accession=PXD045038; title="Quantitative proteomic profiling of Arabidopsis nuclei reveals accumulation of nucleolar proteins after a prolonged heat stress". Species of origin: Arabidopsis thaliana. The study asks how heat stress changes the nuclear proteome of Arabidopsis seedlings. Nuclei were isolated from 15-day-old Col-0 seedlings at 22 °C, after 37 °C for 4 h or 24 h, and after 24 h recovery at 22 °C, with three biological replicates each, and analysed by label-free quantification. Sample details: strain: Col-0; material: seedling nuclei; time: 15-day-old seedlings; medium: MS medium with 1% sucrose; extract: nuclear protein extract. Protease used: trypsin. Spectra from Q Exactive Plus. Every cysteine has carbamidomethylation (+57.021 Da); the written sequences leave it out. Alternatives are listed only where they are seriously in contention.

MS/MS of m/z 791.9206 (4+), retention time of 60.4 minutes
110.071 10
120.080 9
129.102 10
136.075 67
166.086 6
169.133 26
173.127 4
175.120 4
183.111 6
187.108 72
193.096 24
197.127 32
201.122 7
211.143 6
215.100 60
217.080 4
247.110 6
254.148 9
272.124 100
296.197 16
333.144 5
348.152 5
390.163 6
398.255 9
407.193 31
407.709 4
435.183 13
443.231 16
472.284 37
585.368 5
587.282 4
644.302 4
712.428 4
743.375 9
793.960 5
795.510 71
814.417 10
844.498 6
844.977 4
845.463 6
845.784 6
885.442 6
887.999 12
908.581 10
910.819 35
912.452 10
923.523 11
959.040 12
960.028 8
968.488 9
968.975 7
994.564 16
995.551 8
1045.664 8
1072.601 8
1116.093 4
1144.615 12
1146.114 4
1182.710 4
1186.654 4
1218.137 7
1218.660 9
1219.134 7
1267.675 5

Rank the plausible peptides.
{"DVGYPVVM[+15.9949]GSGVAAASTYLQHHIPLIPSRI": "very high, 99%"}

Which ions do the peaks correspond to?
{"110.07": "immonium H", "136.08": "immonium Y", "169.13": "int. PV-CO", "187.11": "a_2", "197.13": "int. PV", "211.14": "int. IP", "215.10": "b_2", "247.11": "int. VM[+15.9949]", "272.12": "b_3", "296.20": "int. PVV", "398.26": "y_7 2+", "407.19": "a_4", "435.18": "b_4", "443.23": "int. PVVM[+15.9949]", "472.28": "y_4", "585.37": "y_5", "587.28": "int. PVVM[+15.9949]GS", "712.43": "y_12 2+", "793.96": "y_13 2+", "795.51": "y_7", "844.50": "y_14 2+", "845.46": "y_24 3+", "888.00": "y_15 2+", "908.58": "y_8", "910.82": "y_26 3+", "923.52": "y_16 2+", "959.04": "y_17 2+", "994.56": "y_18 2+", "1045.66": "y_9", "1072.60": "y_20 2+", "1144.62": "y_22 2+", "1182.71": "y_10", "1218.14": "y_23 2+", "1267.68": "y_24 2+"}

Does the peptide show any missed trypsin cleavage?
1, on the C-terminal side of R29.

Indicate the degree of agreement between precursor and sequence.
+1.4 ppm, based on a calculated m/z of 791.9195.

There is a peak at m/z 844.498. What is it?
The peak at m/z 844.498 is assigned to y_14 2+, which represents the last 14 residues (TYLQHHIPLIPSRI), charge 2+.

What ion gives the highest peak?
The peak at m/z 272.124 comes from b_3, that is, the first 3 residues (DVG), charge 1+.